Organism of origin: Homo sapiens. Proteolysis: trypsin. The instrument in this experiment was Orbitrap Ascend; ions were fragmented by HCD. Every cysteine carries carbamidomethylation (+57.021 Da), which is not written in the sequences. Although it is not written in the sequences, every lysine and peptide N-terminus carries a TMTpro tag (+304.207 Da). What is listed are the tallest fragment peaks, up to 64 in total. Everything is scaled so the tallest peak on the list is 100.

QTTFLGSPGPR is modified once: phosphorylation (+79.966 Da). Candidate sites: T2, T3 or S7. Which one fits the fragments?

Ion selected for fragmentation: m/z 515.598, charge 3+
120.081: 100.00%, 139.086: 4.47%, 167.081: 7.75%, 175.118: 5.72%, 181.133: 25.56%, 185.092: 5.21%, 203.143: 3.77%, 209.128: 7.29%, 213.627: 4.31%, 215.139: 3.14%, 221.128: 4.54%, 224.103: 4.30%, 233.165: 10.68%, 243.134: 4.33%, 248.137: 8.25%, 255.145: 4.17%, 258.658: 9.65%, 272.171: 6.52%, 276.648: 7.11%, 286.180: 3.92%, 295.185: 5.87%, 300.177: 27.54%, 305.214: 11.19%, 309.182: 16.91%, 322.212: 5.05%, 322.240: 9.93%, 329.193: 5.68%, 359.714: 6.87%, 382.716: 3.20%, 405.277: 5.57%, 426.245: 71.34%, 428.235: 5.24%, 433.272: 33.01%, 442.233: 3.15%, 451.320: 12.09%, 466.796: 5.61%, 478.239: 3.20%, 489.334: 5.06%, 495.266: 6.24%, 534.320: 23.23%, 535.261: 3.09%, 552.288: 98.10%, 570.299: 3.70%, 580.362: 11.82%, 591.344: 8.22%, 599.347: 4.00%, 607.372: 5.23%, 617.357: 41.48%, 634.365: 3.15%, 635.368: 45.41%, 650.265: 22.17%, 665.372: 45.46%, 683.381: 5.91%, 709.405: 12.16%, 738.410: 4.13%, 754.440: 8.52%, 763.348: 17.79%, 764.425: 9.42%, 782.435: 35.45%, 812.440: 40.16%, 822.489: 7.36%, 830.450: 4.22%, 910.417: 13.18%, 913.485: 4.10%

The modification is placed on S7, which gives QTTFLGS(+79.97)PGPR. Modification at S7 explains b3 at 635.368, y6 at 650.265 and b4 at 782.435; modification at T3 does not. Agreement with b2 at 534.320, b3 at 635.368 and b4 at 782.435 is found for S7 but not for T2.

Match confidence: almost certain, 99%
Assignments:
* 175.118 = y1
* 272.171 = y2
* 329.193 = y3
* 426.245 = y4
* 213.627 = y4(2+)
* 650.265 = y6
* 763.348 = y7
* 910.417 = y8
* 433.272 = b1
* 534.320 = b2
* 635.368 = b3
* 782.435 = b4
* 255.145 = y2-17
* 495.266 = y5-98
* 248.137 = y5-98(2+)
* 552.288 = y6-98
* 276.648 = y6-98(2+)
* 665.372 = y7-98
* 812.440 = y8-98
* 913.485 = y9-98
* 617.357 = b3-18
* 764.425 = b4-18
* 405.277 = a1
* 607.372 = a3
* 754.440 = a4
* 120.081 = immonium F
* 305.214 = tag ion